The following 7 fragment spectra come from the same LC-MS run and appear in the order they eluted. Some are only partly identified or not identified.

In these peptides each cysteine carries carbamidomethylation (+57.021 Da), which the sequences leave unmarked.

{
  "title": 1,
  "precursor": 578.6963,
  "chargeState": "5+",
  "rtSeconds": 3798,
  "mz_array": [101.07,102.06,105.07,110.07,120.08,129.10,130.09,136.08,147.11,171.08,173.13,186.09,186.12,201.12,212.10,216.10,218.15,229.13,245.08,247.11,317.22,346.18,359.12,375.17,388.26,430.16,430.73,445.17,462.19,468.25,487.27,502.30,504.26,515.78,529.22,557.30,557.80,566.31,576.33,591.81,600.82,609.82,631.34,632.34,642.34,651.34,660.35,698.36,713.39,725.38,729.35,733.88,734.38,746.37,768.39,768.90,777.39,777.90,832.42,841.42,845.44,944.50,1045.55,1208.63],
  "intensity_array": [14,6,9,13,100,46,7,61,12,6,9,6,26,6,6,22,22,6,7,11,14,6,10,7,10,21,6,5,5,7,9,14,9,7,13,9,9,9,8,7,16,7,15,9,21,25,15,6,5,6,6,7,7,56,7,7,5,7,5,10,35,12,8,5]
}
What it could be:
1. [+43.0058]-GKPIHHFLGTSTFSQYTVVDENAVAK (firm, 99%)
Neutral mass: 2888.445 Da
Ion assignments: 120.08 imm(F), 136.08 imm(Y), 746.37 y7, 129.10 y1-H2O, 845.44 y8, 651.34 b12-H2O²⁺, 218.15 y2, 216.10 int SQ, 430.16 int DENA, 600.82 b11-H2O²⁺, 631.34 y6, 660.35 b12²⁺, 101.07 imm(Q), 502.30 y5, 317.22 y3, 110.07 imm(H), 147.11 y1, 944.50 y9, 841.42 b15²⁺, 388.26 y4, 359.12 int DEN, 487.27 b8²⁺, 557.80 b10-H2O²⁺ iso1, 566.31 b10²⁺, 557.30 b10-H2O²⁺, 1045.55 y10, 576.33 b5, 734.38 b13²⁺ iso1, 130.09 y1-NH3, 768.90 b14-H2O²⁺ iso1, 515.78 b9²⁺, 733.88 b13²⁺, 245.08 int DE, 768.39 b14-H2O²⁺, 609.82 b11²⁺, 777.90 b14²⁺ iso1, 186.09 int NA, 201.12 y2-NH3, 430.73 b7²⁺, 212.10 b2-NH3, 229.13 b2, 729.35 y7-NH3, 102.06 imm(E), 832.42 b15-H2O²⁺, 1208.63 y11, 777.39 b14²⁺, 713.39 b6

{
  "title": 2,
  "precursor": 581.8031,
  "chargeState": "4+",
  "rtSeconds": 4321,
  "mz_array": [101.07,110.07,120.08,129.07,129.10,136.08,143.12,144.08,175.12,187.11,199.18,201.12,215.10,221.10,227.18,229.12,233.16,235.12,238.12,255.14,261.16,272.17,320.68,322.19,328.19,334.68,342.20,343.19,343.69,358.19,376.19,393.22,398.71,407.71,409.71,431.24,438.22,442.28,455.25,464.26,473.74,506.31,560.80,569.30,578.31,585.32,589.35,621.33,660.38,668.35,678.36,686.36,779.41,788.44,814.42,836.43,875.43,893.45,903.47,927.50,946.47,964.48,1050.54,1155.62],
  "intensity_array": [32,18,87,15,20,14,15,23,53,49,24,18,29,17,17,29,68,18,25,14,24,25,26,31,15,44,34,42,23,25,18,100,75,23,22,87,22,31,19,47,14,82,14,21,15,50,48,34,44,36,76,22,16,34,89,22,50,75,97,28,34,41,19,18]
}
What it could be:
1. [+42.0106]-M[+15.9949]HPLPGTQLLDVAGGTGDIAFR (good, 90%)
Neutral mass: 2323.183 Da
Ion assignments: 393.22 y3, 120.08 imm(F), 506.31 y4, 678.36 y6, 893.45 y9, 175.12 y1, 875.43 y9-H2O, 964.48 y10, 946.47 y10-H2O, 342.20 int LLD, 621.33 y5, 101.07 imm(Q), 322.19 y2, 438.22 y9-H2O²⁺, 409.71 y8-H2O²⁺, 836.43 y8, 110.07 imm(H), 779.41 y7, 328.19 int LDV, 473.74 y10-H2O²⁺

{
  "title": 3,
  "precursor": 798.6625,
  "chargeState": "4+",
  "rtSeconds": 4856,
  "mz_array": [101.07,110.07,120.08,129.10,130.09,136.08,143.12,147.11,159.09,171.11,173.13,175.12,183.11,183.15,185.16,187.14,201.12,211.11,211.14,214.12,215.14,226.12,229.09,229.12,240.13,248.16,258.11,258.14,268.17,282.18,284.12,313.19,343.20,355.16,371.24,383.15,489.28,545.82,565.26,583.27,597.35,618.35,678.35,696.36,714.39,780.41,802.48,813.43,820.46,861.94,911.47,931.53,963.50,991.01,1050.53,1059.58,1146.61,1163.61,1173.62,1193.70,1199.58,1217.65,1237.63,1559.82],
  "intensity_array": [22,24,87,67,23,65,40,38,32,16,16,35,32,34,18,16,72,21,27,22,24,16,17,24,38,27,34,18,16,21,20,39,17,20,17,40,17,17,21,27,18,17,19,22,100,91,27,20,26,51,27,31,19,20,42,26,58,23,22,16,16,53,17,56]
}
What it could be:
1. EVGDVTIVVN[+0.9840]NAGTVYPADLLSTKDEEITK (tentative, 40%)
2. EVGDVTIVVNN[+0.9840]AGTVYPADLLSTKDEEITK (tentative, 40%)
3. EVGDVTIVVNNAGTVYPADLLSTKDEEITK with an M+1 precursor (speculative, 10%)
Neutral mass: 3190.621 Da
Ion assignments under the best match: 780.41 y14²⁺, 201.12 a2, 129.10 y1-H2O, 136.08 imm(Y), 1559.82 y14, 861.94 y15²⁺, 1050.53 y9, 383.15 b4-H2O, 147.11 y1, 911.47 y16²⁺, 583.27 b6-H2O, 248.16 y2, 229.12 b2, 1163.61 y10, 130.09 y1-NH3, 211.11 b2-H2O, 284.12 int PAD, 813.43 b8, 963.50 y8, 258.14 a3

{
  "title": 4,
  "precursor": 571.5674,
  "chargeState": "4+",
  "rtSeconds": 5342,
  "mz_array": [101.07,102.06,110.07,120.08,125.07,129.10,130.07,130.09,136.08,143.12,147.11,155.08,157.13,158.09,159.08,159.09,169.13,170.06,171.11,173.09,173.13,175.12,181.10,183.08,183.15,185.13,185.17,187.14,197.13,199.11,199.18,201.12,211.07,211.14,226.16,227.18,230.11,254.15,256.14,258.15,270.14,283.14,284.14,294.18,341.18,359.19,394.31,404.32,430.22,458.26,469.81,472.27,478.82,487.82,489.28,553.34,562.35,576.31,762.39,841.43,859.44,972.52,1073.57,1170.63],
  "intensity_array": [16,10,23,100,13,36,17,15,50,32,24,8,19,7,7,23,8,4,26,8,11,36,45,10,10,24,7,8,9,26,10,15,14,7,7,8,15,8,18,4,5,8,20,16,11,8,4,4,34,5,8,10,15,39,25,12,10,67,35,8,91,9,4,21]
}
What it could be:
1. IASSIVAQTAGIPTLPWSGSGLR with an M+1 precursor (good, 85%)
Neutral mass: 2282.240 Da (M+1 peak)
Ion assignments: 859.44 y8, 576.31 y6, 175.12 y1, 762.39 y7, 430.22 y8²⁺, 489.28 y5, 185.13 b2, 159.09 imm(W), 1170.63 y11, 157.13 a2, 101.07 imm(Q), 230.11 int TAG, 553.34 b6-H2O, 341.18 b4-H2O, 472.27 b5, 972.52 y9, 254.15 b3-H2O, 841.43 y8-H2O, 359.19 b4, 158.09 y1-NH3, 258.15 int SGL, 1073.57 y10

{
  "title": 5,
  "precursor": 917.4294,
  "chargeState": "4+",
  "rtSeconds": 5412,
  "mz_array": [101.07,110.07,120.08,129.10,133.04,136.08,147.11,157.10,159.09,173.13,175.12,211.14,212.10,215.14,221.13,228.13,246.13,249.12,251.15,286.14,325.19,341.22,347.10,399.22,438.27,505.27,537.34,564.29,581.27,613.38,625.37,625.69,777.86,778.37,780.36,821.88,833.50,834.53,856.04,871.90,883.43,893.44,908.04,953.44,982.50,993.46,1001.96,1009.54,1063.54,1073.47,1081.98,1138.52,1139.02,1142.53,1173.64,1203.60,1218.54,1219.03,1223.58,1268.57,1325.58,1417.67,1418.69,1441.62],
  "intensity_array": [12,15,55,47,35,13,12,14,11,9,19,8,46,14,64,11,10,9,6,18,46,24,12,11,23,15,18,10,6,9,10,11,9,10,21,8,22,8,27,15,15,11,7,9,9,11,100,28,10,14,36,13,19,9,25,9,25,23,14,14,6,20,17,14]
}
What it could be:
1. TFPNLLVACDVCLCPYTSHGHCGLLSENGAFR with an M+1 precursor (good, 90%)
Neutral mass: 3665.688 Da (M+1 peak)
Ion assignments: 1001.96 y18²⁺, 221.13 a2, 120.08 imm(F), 212.10 int PN, 325.19 int PNL, 1081.98 y19²⁺, 133.04 imm(C(cam)), 1218.54 y21²⁺, 341.22 int NLL, 438.27 int PNLL, 780.36 y7, 1417.67 y13, 1139.02 y20²⁺ iso1, 175.12 y1, 537.34 int PNLLV, 871.90 y16²⁺, 110.07 imm(H), 1223.58 y11, 1073.47 y19-NH3²⁺, 1138.52 y20²⁺, 136.08 imm(Y), 347.10 int ACD, 228.13 int NL, 993.46 y18-NH3²⁺, 893.44 y8, 1063.54 y10, 564.29 y5, 953.44 y17²⁺, 777.86 y14²⁺, 249.12 b2, 1325.58 y23²⁺

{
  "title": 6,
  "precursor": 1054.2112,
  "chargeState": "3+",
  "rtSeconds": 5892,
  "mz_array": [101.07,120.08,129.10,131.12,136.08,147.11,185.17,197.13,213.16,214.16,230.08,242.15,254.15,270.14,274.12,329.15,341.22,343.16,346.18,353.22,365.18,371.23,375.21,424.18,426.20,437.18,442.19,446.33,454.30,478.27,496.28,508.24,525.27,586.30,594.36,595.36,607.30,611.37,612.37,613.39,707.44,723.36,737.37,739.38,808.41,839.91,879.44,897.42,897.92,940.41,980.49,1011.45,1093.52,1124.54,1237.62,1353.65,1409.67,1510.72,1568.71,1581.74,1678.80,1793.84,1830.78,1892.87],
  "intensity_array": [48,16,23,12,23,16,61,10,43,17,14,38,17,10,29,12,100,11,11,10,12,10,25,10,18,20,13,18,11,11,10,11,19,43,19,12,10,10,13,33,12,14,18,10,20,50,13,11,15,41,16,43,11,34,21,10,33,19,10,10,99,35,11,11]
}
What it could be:
1. VIQLGTLVDNLTVDPATGDILAGCHPNPMK with an M+1 precursor (good, 90%)
Neutral mass: 3159.612 Da (M+1 peak)
Ion assignments: 341.22 b3, 1678.80 y16, 185.17 a2, 839.91 y16²⁺, 101.07 imm(Q), 586.30 y5, 1011.45 y9, 213.16 b2, 940.41 y8, 242.15 int IQ, 1793.84 y17, 1124.54 y10, 1409.67 y13, 375.21 y3, 129.10 y1-H2O, 1237.62 y11, 594.36 b6-H2O, 1510.72 y14, 214.16 int IQ-CO, 147.11 y1, 897.92 y17²⁺ iso1, 723.36 y6, 230.08 int DN, 612.37 b6, 442.19 y7²⁺, 595.36 b6-NH3, 329.15 int VDN, 707.44 b7-H2O, 897.42 y17²⁺, 343.16 int DNL, 1892.87 y18, 454.30 b4, 1581.74 y15, 1353.65 y26²⁺, 270.14 int PAT, 371.23 int GTLV

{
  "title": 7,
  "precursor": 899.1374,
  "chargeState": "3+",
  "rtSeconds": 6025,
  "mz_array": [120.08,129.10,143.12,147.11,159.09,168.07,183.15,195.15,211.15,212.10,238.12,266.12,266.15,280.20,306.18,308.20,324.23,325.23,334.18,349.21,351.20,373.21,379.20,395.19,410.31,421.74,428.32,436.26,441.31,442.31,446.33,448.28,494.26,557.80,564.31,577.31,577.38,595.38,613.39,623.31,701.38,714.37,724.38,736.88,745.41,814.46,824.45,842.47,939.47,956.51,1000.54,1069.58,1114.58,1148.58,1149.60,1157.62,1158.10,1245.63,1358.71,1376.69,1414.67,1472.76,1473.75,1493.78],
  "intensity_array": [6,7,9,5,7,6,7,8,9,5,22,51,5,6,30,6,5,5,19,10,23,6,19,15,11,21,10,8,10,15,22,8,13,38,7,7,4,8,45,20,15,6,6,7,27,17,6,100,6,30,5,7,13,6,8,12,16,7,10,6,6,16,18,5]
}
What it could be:
1. [+42.0106]-EPLPPIQQHIWNMLNPPAEVTTK (good, 90%)
Neutral mass: 2694.390 Da
Ion assignments: 842.47 y8, 956.51 y9, 745.41 y7, 421.74 y8²⁺, 395.19 int PPAE, 701.38 int PPIQQH, 494.26 int PPAEV, 1157.62 y20²⁺, 349.21 y3, 448.28 y4, 436.26 int PPIQ, 129.10 y1-H2O, 159.09 imm(W), 824.45 y8-H2O, 373.21 y7²⁺, 308.20 int PLP, 939.47 y9-NH3, 147.11 y1, 266.15 int PPA

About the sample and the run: Sample source (organism): Homo sapiens. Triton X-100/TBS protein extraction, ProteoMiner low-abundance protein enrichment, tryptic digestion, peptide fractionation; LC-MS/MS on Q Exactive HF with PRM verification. Conditions of this sample: material: liver tissue; method: LC-MS/MS, Q Exactive HF. Digest: trypsin. Precursors were fragmented using HCD.